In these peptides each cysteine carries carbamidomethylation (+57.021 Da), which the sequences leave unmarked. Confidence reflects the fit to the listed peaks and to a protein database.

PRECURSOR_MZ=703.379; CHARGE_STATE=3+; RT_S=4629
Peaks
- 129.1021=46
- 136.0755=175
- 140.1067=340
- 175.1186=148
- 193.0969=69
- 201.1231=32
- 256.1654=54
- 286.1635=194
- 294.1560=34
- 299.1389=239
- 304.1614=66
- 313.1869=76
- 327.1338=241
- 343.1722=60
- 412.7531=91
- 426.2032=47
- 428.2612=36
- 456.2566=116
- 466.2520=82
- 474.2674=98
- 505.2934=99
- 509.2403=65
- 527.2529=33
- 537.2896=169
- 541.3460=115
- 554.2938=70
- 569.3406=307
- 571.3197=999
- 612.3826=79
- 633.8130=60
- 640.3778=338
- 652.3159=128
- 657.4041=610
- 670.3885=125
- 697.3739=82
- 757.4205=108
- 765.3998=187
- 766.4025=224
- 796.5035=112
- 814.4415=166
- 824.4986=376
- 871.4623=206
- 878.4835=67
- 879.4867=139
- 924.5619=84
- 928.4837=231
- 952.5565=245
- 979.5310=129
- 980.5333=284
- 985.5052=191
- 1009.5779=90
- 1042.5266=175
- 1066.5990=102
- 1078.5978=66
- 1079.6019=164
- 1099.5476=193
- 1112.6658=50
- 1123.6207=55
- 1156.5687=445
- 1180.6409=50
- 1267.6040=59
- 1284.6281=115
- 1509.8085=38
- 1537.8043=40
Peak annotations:
  175.1186 y1 +R
  304.1614 y2 +E
  474.2674 y4 +GI
  571.3197 y5 +P
  286.1635 y5++
  670.3885 y6 +V
  757.4205 y7 +S
  814.4415 y8 +G
  871.4623 y9 +G
  928.4837 y10 +G
  985.5052 y11 +G
  1042.5266 y12 +G
  1099.5476 y13 +G
  1156.5687 y14 +G
  1284.6281 y15 +Q
  343.1722 b3 +RGE
  456.2566 b4 +I
  569.3406 b5 +I
  640.3778 b6 +A
  824.4986 b7 +K[Propionyl]
  412.7531 b7++
  952.5565 b8 +Q
  1009.5779 b9 +G
  505.2934 b9++
  1066.5990 b10 +G
  1123.6207 b11 +G
  1180.6409 b12 +G
  1537.8043 b17
  554.2938 y5-NH3
  1267.6040 y15-NH3
  633.8130 y15-H2O++
  428.2612 a4
  541.3460 a5
  612.3826 a6
  796.5035 a7
  924.5619 a8
  1509.8085 a17
  697.3739 precursor-H2O+++
  256.1654 internal AK[Propionyl]
  313.1869 internal K[Propionyl]Q
Proposed peptide: RGEIIAK[Propionyl]QGGGGGGGSVPGIER
ID confidence: highly likely
Modified residues: propionylation on K7 | Calculated mass: 2107.1134 Da | Matched intensity: 63% | Measured neutral mass: 2107.115 Da | Stretches of unproven order: R1-E3, G19-I20

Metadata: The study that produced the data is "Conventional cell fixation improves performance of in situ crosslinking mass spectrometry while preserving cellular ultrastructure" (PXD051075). Species in the dataset: Escherichia coli and Homo sapiens. Recorded for this sample: strain: A549; material: cells; treatment: no fixation; dose: 1 mM labeling reagent; time: 30 min labeling; medium: Ham's F-12K with 10% FBS. The digesting enzyme was trypsin. These are HCD spectra acquired on Orbitrap Eclipse.